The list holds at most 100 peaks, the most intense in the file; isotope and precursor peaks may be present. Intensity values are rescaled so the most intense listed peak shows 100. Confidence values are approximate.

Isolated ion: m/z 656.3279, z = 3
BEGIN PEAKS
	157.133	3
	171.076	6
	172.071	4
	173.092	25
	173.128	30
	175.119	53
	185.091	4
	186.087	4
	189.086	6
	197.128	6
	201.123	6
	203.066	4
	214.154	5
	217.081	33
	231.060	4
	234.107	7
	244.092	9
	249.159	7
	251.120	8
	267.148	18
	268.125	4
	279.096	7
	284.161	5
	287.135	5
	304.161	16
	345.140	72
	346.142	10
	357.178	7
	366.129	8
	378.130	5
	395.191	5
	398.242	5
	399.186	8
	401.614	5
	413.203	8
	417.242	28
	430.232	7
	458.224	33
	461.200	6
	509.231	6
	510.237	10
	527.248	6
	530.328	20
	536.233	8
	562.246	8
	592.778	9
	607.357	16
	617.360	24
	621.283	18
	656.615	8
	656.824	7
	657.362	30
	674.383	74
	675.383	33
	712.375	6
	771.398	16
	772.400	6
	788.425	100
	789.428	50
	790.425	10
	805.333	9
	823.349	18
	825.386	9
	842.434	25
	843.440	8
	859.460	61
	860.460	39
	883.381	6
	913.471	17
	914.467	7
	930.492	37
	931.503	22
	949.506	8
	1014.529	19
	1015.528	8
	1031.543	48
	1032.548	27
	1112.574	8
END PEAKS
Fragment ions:
mz,ion
175.12,y1 +R
304.16,y2 +E
417.24,y3 +I
530.33,y4 +L
617.36,y5 +S
674.38,y6 +G
788.43,y7 +N
859.46,y8 +A
430.23,y8^2+
930.49,y9 +A
1031.54,y10 +T
217.08,b2 +TD
345.14,b3 +Q
458.22,b4 +I
621.28,b5 +Y
823.35,b7 +DS
287.14,y2-17
771.40,y7-17
842.43,y8-17
913.47,y9-17
1014.53,y10-17
805.33,b7-18
189.09,a2
172.07,int NG
173.09,int TA
173.13,int SI-28
186.09,int AN
201.12,int SI
203.07,int DS
244.09,int DQ
279.10,int YD
357.18,int DQI
366.13,int YDS
346.14,b3 M+1
675.38,y6 M+1
772.40,y7-17 M+1
789.43,y7 M+1
790.43,y7 M+2
843.44,y8-17 M+1
860.46,y8 M+1
914.47,y9-17 M+1
931.50,y9 M+1
1015.53,y10-17 M+1
1032.55,y10 M+1
Sequence: TDQIYDSITAANGSLIER
Estimated confidence: 0.99
Formula: C83H135N23O32
Bond coverage: 15 of 17
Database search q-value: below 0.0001
Protein match: Esterase EstA (estA, O33407)
Precursor neutral mass: 1965.962 Da

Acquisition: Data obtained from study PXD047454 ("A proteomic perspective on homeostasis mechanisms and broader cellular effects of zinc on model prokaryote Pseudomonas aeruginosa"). This one is from Pseudomonas aeruginosa PAO1. Protein cleavage by trypsin. Spectra were acquired on Q Exactive.